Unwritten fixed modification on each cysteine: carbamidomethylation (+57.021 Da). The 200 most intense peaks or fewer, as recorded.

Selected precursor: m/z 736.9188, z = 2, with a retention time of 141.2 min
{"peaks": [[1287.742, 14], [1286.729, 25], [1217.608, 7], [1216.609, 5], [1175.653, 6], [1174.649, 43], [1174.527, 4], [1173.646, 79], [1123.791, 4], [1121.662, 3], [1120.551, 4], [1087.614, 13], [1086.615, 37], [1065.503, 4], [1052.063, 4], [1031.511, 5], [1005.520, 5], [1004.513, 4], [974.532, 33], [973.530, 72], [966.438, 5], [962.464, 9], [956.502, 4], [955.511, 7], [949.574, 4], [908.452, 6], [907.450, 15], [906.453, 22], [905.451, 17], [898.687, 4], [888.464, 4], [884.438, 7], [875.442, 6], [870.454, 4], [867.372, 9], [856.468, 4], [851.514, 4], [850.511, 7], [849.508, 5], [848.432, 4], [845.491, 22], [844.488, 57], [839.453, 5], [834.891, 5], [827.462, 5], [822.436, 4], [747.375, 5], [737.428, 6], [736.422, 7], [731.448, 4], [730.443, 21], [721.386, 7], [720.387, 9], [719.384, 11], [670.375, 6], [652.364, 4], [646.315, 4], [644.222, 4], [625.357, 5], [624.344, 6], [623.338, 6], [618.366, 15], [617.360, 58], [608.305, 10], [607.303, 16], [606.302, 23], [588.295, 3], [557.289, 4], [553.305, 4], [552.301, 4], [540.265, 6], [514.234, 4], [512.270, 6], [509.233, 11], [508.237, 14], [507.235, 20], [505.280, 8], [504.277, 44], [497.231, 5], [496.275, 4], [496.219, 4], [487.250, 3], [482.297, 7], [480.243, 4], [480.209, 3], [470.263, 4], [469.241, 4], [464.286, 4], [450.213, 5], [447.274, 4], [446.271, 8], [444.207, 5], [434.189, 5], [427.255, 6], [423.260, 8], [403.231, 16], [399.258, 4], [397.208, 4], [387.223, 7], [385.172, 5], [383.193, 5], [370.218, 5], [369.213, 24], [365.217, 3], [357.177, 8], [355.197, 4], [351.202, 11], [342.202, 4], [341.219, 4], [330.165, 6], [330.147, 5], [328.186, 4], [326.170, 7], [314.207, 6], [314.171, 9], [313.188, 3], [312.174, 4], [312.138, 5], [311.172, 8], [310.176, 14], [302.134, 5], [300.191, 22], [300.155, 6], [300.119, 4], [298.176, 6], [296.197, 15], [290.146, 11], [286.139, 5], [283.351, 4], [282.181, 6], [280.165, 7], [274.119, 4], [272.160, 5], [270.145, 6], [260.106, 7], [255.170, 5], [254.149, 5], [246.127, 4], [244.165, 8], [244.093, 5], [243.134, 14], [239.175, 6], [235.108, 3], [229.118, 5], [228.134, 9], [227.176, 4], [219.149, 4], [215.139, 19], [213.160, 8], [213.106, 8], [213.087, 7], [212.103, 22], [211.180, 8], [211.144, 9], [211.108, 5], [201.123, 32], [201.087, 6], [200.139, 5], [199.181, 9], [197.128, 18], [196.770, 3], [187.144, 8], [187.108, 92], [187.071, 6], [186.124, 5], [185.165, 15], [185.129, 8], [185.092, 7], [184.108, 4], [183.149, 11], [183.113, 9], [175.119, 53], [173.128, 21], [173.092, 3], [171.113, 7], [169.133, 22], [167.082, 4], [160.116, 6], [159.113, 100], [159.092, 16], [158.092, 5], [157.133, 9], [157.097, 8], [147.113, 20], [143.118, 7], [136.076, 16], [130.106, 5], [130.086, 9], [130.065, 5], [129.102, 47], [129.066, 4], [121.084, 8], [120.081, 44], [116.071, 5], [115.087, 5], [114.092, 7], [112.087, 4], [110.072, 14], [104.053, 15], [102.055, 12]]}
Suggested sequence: SVLSLENILTLDR
Confidence in the match: 99%
Other contenders: n/a
Modifications: none | Precursor mass error: -1.1 ppm | Matched intensity: 53% | Protein match: Kinesin family member 13Ba (kif13ba, A0A8C4HNN5) | Residues: 1372-1384 | Taxon: Dicentrarchus labrax
Peak labels: 159.113 a2 | 187.108 b2 | 1173.646 y10 | 973.530 y8 | 617.360 y5 | 844.488 y7 | 175.119 y1 | 504.277 y4 | 1174.649 y10 isotope | 1086.615 y9 | 974.532 y8 isotope | 201.123 internal LS | 1286.729 y11 | 369.213 b4-H2O | 845.491 y7 isotope | 300.191 b3 | 173.128 internal LS-CO | 730.443 y6 | 215.139 internal LT | 197.128 internal LT-H2O | 403.231 y3 | 185.165 internal VL-CO | 618.366 y5 isotope | 296.197 internal LSL-H2O | 243.134 internal LE | 1287.742 y11 isotope | 1087.614 y9 isotope | 102.055 immonium E | 290.146 y2 | 199.181 internal IL-CO | 228.134 internal NI | 183.113 internal LS-H2O | 213.160 internal VL | 505.280 y4 isotope | 187.144 internal LT-CO | 357.177 internal LEN | 955.511 y8-H2O | 387.223 b4 | 482.297 b5-H2O | 282.181 b3-H2O | 1175.653 y10 2nd isotope | 330.165 internal SLE | 160.116 a2 isotope | 314.207 internal LSL | 370.218 b4-H2O isotope | 827.462 y7-NH3 | 158.092 y1-NH3 | 244.093 internal EN | 444.207 internal SLEN | 200.139 internal NI-CO | 839.453 b8-NH3 | 229.118 internal LD | 227.176 internal IL | 731.448 y6 isotope | 956.502 y8-NH3 | 470.263 internal LENI | 341.219 internal NIL | 112.087 immonium R-NH3 | 487.250 y4-NH3

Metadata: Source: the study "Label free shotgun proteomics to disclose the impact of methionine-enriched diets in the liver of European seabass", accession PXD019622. Organism of origin: Dicentrarchus labrax. The digestion used trypsin. MS/MS acquired on Q Exactive.